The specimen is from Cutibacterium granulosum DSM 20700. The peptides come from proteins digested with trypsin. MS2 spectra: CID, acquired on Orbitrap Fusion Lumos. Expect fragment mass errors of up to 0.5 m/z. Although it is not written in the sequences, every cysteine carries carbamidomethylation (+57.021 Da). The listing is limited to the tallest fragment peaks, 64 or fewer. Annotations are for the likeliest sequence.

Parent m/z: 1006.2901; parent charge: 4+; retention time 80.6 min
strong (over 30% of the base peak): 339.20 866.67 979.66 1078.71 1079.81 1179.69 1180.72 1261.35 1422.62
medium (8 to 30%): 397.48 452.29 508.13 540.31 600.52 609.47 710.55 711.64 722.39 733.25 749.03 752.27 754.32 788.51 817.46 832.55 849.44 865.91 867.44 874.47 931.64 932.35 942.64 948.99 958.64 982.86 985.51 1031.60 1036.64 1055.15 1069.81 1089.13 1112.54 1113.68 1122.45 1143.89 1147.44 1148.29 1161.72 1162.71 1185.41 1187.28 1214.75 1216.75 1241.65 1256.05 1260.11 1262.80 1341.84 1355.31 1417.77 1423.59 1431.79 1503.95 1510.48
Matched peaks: y11++ at 609.47; y21++ at 1122.45; y23++ at 1260.11; y26++ at 1422.62; y35+++ at 1256.05; b8 at 866.67; b9 at 979.66; b10 at 1078.71; b11 at 1179.69; b14 at 1503.95; b3-H2O at 339.20; b4-H2O at 452.29; b8-NH3 at 849.44; b11-H2O at 1161.72; b11-NH3 at 1162.71; b10 iso1 at 1079.81; b11 iso1 at 1180.72
Proposed sequence: EQVLPLADLVTPNLFETQVLAGVDEITTVDQLKDAAR
ID confidence: 0.90
Modifications: none | Precursor error: +1.3 ppm | Matched intensity: 43% | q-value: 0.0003 | Observed mass: 4021.131 Da | Residues whose order the peaks leave open: E1-Q2, V3-D8, P12-L14, F15-E16, T17-I26, T27-R37